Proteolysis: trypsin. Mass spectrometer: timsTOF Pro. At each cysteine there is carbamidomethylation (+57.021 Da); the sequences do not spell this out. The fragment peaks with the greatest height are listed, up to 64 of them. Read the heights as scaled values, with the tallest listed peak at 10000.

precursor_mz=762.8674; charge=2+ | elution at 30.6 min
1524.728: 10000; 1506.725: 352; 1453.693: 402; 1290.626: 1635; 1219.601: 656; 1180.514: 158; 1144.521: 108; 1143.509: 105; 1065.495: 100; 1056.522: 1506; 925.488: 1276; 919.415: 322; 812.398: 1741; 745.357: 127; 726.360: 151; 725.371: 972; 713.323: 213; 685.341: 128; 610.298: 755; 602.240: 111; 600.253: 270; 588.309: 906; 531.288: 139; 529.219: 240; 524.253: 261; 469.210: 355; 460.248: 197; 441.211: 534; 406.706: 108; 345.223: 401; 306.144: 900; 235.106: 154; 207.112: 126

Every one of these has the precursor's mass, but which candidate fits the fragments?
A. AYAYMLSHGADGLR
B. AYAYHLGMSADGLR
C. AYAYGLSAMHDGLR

A: AYAYMLSHGADGLR.

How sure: near certain
Peaks accounted for: 207.112 is a2; 235.106 is b2; 306.144 is b3; 345.223 is y3; 406.706 is y8++; 441.211 is a4; 460.248 is y4; 469.210 is b4; 531.288 is y5; 588.309 is y6; 600.253 is b5; 610.298 is y11++; 685.341 is a6; 713.323 is b6; 725.371 is y7; 812.398 is y8; 919.415 is b8-H2O; 925.488 is y9; 1056.522 is y10; 1065.495 is b10; 1180.514 is b11; 1219.601 is y11; 1290.626 is y12; 1453.693 is y13; 1524.728 is parent